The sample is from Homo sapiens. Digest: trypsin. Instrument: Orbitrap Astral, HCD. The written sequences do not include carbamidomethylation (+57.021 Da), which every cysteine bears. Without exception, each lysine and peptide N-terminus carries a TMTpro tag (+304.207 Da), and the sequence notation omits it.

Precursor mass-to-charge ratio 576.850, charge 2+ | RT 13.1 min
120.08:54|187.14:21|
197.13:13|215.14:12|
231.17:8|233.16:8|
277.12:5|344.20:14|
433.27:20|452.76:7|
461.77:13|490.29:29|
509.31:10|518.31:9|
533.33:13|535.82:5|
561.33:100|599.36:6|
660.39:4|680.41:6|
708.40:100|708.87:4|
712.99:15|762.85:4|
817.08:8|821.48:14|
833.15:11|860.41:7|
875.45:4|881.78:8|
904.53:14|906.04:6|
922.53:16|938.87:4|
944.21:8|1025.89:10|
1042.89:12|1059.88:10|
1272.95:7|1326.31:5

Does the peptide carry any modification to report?
Nope.

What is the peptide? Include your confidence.
QGAFITLV, high, 99%

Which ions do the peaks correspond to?
F immonium at 120.08 | int IT-28 at 187.14 | int IT-18 at 197.13 | int IT at 215.14 | y2 at 231.17 | b1 at 433.27 | b2 at 490.29 | a3 at 533.33 | b3 at 561.33 | b4 at 708.40 | b5 at 821.48 | b6 at 922.53

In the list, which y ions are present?
y2.

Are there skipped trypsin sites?
Missed cleavages: none.